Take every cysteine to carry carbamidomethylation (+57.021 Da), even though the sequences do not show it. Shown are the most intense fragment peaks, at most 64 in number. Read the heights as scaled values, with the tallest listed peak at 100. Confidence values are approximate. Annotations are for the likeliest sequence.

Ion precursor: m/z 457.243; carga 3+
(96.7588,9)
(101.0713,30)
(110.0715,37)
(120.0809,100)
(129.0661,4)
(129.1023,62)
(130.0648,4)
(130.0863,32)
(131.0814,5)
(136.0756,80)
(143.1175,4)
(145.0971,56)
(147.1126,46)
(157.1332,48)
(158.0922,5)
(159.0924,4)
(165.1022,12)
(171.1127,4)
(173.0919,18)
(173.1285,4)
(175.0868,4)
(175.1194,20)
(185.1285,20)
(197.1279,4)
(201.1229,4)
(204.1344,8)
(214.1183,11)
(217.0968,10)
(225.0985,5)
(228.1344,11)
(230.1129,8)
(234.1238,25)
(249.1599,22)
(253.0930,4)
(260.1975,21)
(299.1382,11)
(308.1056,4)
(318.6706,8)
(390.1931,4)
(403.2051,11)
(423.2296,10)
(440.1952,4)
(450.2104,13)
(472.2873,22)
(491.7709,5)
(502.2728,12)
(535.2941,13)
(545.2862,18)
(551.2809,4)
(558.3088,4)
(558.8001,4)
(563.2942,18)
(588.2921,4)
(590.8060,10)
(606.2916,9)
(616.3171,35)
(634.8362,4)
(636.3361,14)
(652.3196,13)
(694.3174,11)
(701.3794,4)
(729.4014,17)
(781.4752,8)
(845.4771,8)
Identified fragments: 147.1126 -> y1, 260.1975 -> y2, 845.4771 -> y7, 491.7709 -> y8(2+), 535.2941 -> y9(2+), 634.8362 -> y11(2+), 173.0919 -> b2, 129.1023 -> y1-H2O, 130.0863 -> y1-NH3, 590.8060 -> y10-NH3(2+), 145.0971 -> a2, 450.2104 -> QSHP internal, 101.0713 -> Imm-Q, 110.0715 -> Imm-H
Best candidate: TAQSHPM(ox)LVELK (99%)
Molecular formula: C59H100N16O19S | Backbone bonds with an ion: 7 of 11 | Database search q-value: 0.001 | Order not shown by the fragments: P6-E10
Probably co-isolated: ALINVNNR (2+, m/z 457.26): 175.1194 -> y1, 185.1285 -> b2, 403.2051 -> y3, 502.2728 -> y4, 616.3171 -> y5, 729.4014 -> y6

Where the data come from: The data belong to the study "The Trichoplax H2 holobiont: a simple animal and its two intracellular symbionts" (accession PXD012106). The origin of the sample is Trichoplax sp. H2. Recorded for this sample: material: whole animals. Digestion: trypsin. MS/MS on Q Exactive, fragmentation by HCD.